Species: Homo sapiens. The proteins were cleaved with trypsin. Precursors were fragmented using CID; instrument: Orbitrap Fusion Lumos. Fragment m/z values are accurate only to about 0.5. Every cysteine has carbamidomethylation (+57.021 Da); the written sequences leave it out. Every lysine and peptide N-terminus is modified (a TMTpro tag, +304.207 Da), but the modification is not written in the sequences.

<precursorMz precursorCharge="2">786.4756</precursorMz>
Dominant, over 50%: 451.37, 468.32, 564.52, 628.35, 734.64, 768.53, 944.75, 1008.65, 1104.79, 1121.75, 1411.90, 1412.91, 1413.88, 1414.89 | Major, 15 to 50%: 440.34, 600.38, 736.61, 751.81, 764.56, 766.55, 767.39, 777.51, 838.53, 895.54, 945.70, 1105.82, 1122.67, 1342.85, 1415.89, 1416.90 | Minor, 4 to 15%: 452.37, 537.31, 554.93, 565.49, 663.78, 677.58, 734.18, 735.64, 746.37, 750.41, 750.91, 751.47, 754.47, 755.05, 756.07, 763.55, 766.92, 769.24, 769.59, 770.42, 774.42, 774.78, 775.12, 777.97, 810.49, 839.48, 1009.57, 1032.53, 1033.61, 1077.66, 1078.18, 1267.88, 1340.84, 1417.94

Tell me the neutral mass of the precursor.
Neutral mass = 2 × (m/z − 1.00728) = 1570.937 Da.

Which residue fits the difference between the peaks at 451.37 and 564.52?
Difference 113.15, in line with leucine or isoleucine (L/I) (residue mass 113.08).

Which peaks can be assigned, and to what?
[(944.75, "y6"), (1104.79, "y7"), (451.37, "y1"), (1121.75, "b7"), (734.64, "y4"), (628.35, "b2"), (468.32, "b1"), (564.52, "y2"), (1008.65, "b6"), (838.53, "b4"), (945.70, "y6 isotope"), (777.51, "parent-H2O++"), (895.54, "b5"), (1105.82, "y7 isotope"), (1122.67, "b7 isotope"), (600.38, "a2"), (440.34, "a1"), (839.48, "b4 isotope"), (1009.57, "b6 isotope"), (677.58, "y3"), (452.37, "y1 isotope"), (735.64, "y4 isotope"), (565.49, "y2 isotope")]

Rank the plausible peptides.
#1 YCPLGLLK [near certain, 99%]

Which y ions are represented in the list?
y1, y2, y3, y4, y6 and y7.

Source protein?
Cysteine-rich motor neuron 1 protein (CRIM1, Q9NZV1), residues 547 to 554.

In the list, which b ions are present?
b1, b2, b4, b5, b6 and b7.

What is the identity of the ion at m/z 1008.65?
That peak, m/z 1008.65, is b6: the first 6 residues (YCPLGL), charge 1+.